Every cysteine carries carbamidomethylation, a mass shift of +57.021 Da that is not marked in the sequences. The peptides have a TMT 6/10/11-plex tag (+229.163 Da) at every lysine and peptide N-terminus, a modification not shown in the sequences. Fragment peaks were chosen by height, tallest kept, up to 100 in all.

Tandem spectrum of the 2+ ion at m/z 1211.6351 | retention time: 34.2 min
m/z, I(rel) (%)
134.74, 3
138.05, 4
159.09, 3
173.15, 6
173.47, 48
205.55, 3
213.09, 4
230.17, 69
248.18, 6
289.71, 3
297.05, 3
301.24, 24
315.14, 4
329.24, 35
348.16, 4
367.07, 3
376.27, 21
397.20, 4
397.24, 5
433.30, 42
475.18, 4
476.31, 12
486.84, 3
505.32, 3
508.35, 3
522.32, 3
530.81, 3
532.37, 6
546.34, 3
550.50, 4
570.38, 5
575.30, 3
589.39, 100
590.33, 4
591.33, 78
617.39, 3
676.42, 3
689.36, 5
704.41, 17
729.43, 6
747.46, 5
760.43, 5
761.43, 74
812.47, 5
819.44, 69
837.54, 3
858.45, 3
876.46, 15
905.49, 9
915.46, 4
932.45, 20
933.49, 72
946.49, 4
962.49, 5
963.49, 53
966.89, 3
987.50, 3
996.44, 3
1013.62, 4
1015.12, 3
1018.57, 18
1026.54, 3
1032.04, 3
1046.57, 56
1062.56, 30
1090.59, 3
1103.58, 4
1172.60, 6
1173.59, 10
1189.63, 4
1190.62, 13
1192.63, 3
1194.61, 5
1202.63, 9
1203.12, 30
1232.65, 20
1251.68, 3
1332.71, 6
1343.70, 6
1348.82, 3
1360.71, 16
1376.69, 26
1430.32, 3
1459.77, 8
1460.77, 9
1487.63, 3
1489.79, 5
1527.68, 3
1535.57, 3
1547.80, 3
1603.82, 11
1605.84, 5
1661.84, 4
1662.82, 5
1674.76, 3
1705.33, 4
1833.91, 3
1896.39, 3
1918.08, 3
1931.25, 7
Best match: VFDLDNIWQVSDGDGVGK
Certainty: 0.99
Alternative assignments: nothing close
Theoretical neutral mass: 2421.2582 Da
Precursor mass error: -1.0 ppm
Matched intensity: 77%
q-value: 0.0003
Protein's organism: Chaetomium thermophilum
Order taken from the database: G13-D14
Peak annotations:
Imm-W 159.09
cleaved tag 230.17
a1 301.24
WQ internal 315.14
b1 329.24
y1 376.27
y2 433.30
b2 476.31
y3 532.37
y4 589.39
b3 591.33
a4 676.42
b4 704.41
y6 761.43
b5 819.44
y7-H2O 858.45
y7 876.46
a6 905.49
b6 933.49
y8 963.49
a7 1018.57
b7 1046.57
y9 1062.56
y10-H2O 1172.60
y10-NH3 1173.59
y10 1190.62
prec-H2O++ 1202.63
prec-NH3++ 1203.12
b8 1232.65
a9 1332.71
b9 1360.71
y11 1376.69
b10 1459.77
b10 M+1 1460.77
y12 1489.79
y13 1603.82
b12 1661.84

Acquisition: Species: Thermochaetoides thermophila. Experimental condition: strain: CGMCC 3.17990; material: mycelium; medium: CCM medium; time: 3 days growth; temperature: 30, 50 and 55 °C mixed in one TMT set; fraction: 17. For digestion, trypsin was used. The instrument in this experiment was Q Exactive Plus; ions were fragmented by HCD.